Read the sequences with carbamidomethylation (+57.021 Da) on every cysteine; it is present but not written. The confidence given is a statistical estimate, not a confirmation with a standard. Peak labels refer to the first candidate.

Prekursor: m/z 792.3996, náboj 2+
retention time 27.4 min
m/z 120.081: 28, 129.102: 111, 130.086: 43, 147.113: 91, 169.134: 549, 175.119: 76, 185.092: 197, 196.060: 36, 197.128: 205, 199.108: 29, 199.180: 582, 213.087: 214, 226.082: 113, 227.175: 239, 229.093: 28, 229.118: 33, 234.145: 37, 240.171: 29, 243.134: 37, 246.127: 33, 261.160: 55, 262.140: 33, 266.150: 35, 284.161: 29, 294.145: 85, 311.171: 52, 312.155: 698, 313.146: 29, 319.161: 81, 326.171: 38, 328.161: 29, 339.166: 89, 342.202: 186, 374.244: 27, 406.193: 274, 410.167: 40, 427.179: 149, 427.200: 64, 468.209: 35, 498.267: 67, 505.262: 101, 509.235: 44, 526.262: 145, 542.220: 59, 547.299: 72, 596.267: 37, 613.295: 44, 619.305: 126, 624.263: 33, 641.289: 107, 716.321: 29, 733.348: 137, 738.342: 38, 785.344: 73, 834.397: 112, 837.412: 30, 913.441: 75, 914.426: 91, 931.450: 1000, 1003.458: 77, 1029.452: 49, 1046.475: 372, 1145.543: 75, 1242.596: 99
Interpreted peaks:
- y1-18, 129.10
- y1-17, 130.09
- y1, 147.11
- int(PV-28), 169.13
- int(DP-28), 185.09
- int(PV), 197.13
- int(PT), 199.11
- a2, 199.18
- int(DP), 213.09
- b2, 227.18
- int(NN), 229.09
- int(LD), 229.12
- y2, 262.14
- int(DPV), 312.16
- y3, 319.16
- int(LDP), 326.17
- int(NNV), 328.16
- b3, 342.20
- y4, 406.19
- y5, 505.26
- int(PTNNV), 526.26
- y12-17^2+, 613.30
- y6, 619.31
- y7-17, 716.32
- y7, 733.35
- y8, 834.40
- y9-18, 913.44
- y9-17, 914.43
- y9, 931.45
- y10-17, 1029.45
- y10, 1046.48
- y11, 1145.54
- y12, 1242.60
First choice: ILDPVDPTNNVSGDK (confidence 0.99)
Modifications: none
Matched intensity: 78%
Backbone bonds with an ion: 13 of 14
From protein: 2'-5'-oligoadenylate synthase 2 (OAS2, P29728)
Position in protein: 291-305
Precursor neutral mass: 1582.785 Da
Order not fixed by the main ion series: none

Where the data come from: The sample material stems from Homo sapiens. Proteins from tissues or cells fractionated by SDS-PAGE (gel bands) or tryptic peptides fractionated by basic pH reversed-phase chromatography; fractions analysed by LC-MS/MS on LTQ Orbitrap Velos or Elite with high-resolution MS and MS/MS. Sample conditions: clinical group: histologically normal; time: adult; material: monocytes; extract: basic reversed-phase peptide fractionation; method: basic reversed-phase fractionation, LTQ Orbitrap Velos; fraction: 03. Fragmentation technique: HCD.